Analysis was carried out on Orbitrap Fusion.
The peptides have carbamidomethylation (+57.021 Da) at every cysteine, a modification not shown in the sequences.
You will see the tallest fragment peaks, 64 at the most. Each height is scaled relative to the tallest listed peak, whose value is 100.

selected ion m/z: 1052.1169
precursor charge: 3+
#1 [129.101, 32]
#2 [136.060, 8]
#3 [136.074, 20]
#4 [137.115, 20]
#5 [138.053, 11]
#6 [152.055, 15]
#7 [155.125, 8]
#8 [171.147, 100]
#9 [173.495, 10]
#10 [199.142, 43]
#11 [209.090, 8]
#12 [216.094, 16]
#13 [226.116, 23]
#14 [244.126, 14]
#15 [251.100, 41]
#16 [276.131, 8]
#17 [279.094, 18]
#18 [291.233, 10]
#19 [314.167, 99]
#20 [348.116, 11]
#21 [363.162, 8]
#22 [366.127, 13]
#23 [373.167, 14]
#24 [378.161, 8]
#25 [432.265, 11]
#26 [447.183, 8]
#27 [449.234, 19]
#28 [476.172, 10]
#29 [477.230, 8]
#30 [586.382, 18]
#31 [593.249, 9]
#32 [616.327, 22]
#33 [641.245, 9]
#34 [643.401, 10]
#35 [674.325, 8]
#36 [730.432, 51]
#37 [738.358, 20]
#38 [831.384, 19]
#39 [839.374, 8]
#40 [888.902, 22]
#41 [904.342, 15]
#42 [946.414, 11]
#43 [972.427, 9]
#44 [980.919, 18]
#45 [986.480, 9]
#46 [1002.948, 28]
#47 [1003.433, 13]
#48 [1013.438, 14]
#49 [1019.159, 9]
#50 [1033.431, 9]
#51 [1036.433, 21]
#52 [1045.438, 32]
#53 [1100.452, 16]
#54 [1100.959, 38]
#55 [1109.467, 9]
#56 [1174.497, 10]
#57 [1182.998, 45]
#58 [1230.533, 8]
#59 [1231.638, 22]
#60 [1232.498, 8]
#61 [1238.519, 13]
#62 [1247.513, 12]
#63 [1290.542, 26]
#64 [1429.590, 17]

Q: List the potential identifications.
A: VVDYSQFQES[Phospho]DDADEDYGR[Label:13C(6)15N(4)]DSGPPTK[Label:13C(6)15N(2)]K[Label:13C(6)15N(2)]
Match confidence: 0.99

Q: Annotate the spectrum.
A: 136.074 Y immonium; 137.115 y1-H2O+; 155.125 y1+; 171.147 a2+; 199.142 b2+; 216.094 internal SQ; 251.100 internal YS; 276.131 internal QF; 279.094 internal DY; 291.233 y2+; 314.167 b3+; 348.116 internal DYS-H2O; 363.162 internal SQF; 366.127 internal DYS; 378.161 internal VDY; 432.265 internal PPTK[Label:13C(6)15N(2)]; 449.234 a4+; 477.230 b4+; 586.382 y5+; 616.327 y11++; 643.401 y6+; 730.432 y7+; 738.358 y13++; 831.384 y15++; 839.374 b7+; 888.902 y16++; 946.414 y17++; 980.919 y18-H3PO4++; 1045.438 y19-H3PO4++; 1109.467 y20-H3PO4++; 1182.998 y21-H3PO4++; 1231.638 y11+; 1290.542 y23-H3PO4++; 1429.590 y25-H3PO4++

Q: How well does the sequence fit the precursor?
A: Referenced to the computed m/z of 1052.1172, the error is -0.3 ppm.

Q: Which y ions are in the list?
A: y1, y2, y5, y6, y7, y11, y13, y15, y16 and y17.

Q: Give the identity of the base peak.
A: m/z 171.147 corresponds to a2+, i.e. the first 2 residues (VV), charge 1+, minus CO.

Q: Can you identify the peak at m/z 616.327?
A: That peak, m/z 616.327, is y11++: the last 11 residues (YGRDSGPPTKK), charge 2+.